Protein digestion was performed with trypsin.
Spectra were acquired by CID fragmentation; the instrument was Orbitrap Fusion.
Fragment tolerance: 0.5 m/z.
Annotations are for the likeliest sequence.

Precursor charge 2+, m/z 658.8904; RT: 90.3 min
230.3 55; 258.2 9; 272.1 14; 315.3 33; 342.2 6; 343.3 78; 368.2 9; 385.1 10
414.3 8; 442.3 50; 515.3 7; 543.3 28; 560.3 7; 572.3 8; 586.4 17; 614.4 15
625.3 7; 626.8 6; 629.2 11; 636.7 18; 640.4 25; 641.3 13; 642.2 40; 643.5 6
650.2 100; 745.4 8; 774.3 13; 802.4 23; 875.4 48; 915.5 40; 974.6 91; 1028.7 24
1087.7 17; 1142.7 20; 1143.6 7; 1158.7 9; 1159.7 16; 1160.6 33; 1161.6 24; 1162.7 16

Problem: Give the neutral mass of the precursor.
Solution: It is 1315.766 Da, since (m/z − 1.00728) × 2 gives that value.

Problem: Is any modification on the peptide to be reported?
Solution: Yes - a TMT 6/10/11-plex tag on the N-terminus.

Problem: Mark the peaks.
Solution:
y4 515.3
y5 572.3
y7 774.3
y8 875.4
y9 974.6
b1 343.3
b2 442.3
b3 543.3
b5 745.4
b6 802.4
b7 915.5
b8 1028.7
b9 1142.7
y2-NH3 272.1
y3-NH3 385.1
b4-H2O 640.4
a1 315.3
a2 414.3
p-H2O^2+ 650.2
b4-H2O isotope 641.3
b9 isotope 1143.6

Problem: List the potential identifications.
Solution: (+229.16)-IVTDSGLLNR
Conf.: very high, 99%
Other candidates: n/a

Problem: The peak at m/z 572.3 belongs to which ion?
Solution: m/z 572.3 represents y5, namely the last 5 residues (GLLNR), charge 1+.

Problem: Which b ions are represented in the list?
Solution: b1, b2, b3, b5, b6, b7, b8 and b9.